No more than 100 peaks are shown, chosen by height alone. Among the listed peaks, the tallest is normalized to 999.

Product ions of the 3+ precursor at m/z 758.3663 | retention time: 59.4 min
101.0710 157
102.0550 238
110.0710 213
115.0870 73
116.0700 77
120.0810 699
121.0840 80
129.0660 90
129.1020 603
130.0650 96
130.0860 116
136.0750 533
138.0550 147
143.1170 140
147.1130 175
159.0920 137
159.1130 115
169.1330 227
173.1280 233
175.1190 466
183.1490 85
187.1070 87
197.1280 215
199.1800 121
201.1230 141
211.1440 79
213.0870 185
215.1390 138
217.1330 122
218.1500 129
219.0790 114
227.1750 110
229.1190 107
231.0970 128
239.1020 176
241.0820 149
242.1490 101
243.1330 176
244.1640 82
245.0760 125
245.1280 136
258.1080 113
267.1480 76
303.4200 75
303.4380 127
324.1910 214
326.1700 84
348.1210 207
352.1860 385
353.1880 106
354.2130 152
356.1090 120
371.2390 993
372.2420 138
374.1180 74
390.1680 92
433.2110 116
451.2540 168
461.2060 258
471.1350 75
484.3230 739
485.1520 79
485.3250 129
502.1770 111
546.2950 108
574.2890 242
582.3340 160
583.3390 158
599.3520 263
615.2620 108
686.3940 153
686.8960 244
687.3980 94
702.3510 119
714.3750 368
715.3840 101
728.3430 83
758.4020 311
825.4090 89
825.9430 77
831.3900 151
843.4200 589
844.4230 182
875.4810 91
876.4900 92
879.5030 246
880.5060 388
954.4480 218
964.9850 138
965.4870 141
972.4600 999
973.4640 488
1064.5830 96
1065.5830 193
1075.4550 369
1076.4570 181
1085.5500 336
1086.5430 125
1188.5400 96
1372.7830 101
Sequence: AM(ox)ELLQEEDLIEEDDIPVR
Probability correct: 99%
PTMs: oxidation on M2 | Error: -0.4 ppm | Cleavages seen: 15 of 18 | Stretches of unproven order: A1-M2, E8-D9, P17-V18
Annotated peaks: imm(Q) at 101.0710, imm(E) at 102.0550, y_1 at 175.1190, b_2 at 219.0790, int. DIP at 326.1700, b_3 at 348.1210, y_3-NH3 at 354.2130, int. EED-H2O at 356.1090, y_3 at 371.2390, y_3 13C at 372.2420, int. EED at 374.1180, int. M(ox)EL at 390.1680, a_4 at 433.2110, b_4 at 461.2060, y_4 at 484.3230, y_4 13C at 485.3250, int. QEED at 502.1770, a_5 at 546.2950, b_5 at 574.2890, y_5 at 599.3520, b_6 at 702.3510, y_6 at 714.3750, y_6 13C at 715.3840, y_7-H2O at 825.4090, b_7 at 831.3900, y_7 at 843.4200, y_7 13C at 844.4230, y_8-H2O at 954.4480, y_8 at 972.4600, y_8 13C at 973.4640, b_9 at 1075.4550, b_9 13C at 1076.4570, y_9 at 1085.5500, b_10 at 1188.5400

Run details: Protein digestion was performed with trypsin. Acquisition was done on Q Exactive HF-X.